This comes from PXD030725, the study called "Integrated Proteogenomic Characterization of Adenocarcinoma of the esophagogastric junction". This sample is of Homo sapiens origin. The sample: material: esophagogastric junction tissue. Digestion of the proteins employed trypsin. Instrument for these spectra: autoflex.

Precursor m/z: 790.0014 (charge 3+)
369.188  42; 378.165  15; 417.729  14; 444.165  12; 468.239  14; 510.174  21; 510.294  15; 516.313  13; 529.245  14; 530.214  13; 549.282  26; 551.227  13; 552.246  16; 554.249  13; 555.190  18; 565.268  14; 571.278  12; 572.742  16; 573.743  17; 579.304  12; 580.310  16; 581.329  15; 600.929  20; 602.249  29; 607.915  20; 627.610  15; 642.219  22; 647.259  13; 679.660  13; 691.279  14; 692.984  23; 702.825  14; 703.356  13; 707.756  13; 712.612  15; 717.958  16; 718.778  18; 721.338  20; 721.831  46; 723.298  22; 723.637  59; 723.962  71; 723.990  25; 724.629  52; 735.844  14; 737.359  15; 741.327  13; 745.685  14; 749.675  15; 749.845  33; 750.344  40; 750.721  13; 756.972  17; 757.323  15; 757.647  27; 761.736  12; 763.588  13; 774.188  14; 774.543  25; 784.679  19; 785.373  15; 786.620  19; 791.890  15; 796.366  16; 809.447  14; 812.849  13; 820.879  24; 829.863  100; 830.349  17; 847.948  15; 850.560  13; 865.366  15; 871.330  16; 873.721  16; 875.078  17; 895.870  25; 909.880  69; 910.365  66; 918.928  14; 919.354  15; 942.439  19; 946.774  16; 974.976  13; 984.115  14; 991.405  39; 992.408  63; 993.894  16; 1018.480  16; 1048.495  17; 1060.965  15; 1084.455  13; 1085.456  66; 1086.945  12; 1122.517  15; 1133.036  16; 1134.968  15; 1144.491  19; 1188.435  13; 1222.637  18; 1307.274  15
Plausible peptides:
1. VTWYC(+57.02)C(+57.02)GPTVYDASHMGHAR | strong
PTMs: carbamidomethylation on C5 and carbamidomethylation on C6
Calculated mass: 2366.9983 Da
Bond coverage: 9 of 19
Protein: Cysteine--tRNA ligase, cytoplasmic (CARS1, P49589)
Protein positions: 50-69
Taxon: Homo sapiens
Fragment ions: 369.188 -> b3-H2O, 554.249 -> y5-NH3, 571.278 -> y5, 572.742 -> y10^2+, 721.338 -> y13^2+, 723.298 -> y18^3+, 741.327 -> y14-NH3^2+, 749.845 -> y14^2+, 750.344 -> y14^2+ isotope, 829.863 -> y15^2+, 909.880 -> y16^2+, 991.405 -> y17^2+, 1084.455 -> y18^2+, 1134.968 -> y19^2+, 1144.491 -> y10